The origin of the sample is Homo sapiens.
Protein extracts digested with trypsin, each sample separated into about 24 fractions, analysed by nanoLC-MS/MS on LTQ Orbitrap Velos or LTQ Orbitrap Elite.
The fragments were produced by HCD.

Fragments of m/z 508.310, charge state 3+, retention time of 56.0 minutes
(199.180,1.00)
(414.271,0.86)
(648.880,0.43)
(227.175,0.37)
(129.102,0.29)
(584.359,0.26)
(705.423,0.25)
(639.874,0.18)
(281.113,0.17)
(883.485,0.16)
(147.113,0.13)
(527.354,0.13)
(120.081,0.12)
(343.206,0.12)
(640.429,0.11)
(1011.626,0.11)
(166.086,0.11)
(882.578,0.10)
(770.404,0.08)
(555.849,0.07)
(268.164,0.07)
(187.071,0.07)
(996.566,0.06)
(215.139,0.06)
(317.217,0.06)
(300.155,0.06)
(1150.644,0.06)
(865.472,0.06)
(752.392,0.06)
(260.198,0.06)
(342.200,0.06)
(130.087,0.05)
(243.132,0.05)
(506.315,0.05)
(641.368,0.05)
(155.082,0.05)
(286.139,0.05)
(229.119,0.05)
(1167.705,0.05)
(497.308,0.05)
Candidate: LLEGVENKLIPGLK - very strong, 99%
Calculated mass: 1521.9130 Da; Bond coverage: 12 of 13; Protein match: Long-chain-fatty-acid--CoA ligase 1 (ACSL1, P33121); Protein positions: 209-222
Annotated peaks:
(199.180,1.00) [a2]
(414.271,0.86) [y4]
(648.880,0.43) [y12++]
(227.175,0.37) [b2]
(129.102,0.29) [y1-H2O]
(584.359,0.26) [y11++]
(705.423,0.25) [y13++]
(639.874,0.18) [y12-H2O++]
(281.113,0.17) [?]
(883.485,0.16) [b8]
(147.113,0.13) [y1]
(527.354,0.13) [y5]
(120.081,0.12) [?]
(343.206,0.12) [?]
(640.429,0.11) [y6]
(1011.626,0.11) [y9]
(166.086,0.11) [?]
(882.578,0.10) [y8]
(770.404,0.08) [?]
(555.849,0.07) [y10++]
(268.164,0.07) [internal-IPG]
(187.071,0.07) [internal-EG]
(996.566,0.06) [b9]
(215.139,0.06) [internal-LE-CO]
(317.217,0.06) [y3]
(300.155,0.06) [internal-LEG]
(1150.644,0.06) [?]
(865.472,0.06) [b8-H2O]
(752.392,0.06) [?]
(260.198,0.06) [y2]
(342.200,0.06) [?]
(130.087,0.05) [y1-NH3]
(243.132,0.05) [internal-LE]
(506.315,0.05) [y9++]
(641.368,0.05) [?]
(155.082,0.05) [internal-PG]
(286.139,0.05) [internal-EGV]
(229.119,0.05) [internal-VE]
(1167.705,0.05) [y11]
(497.308,0.05) [y9-H2O++]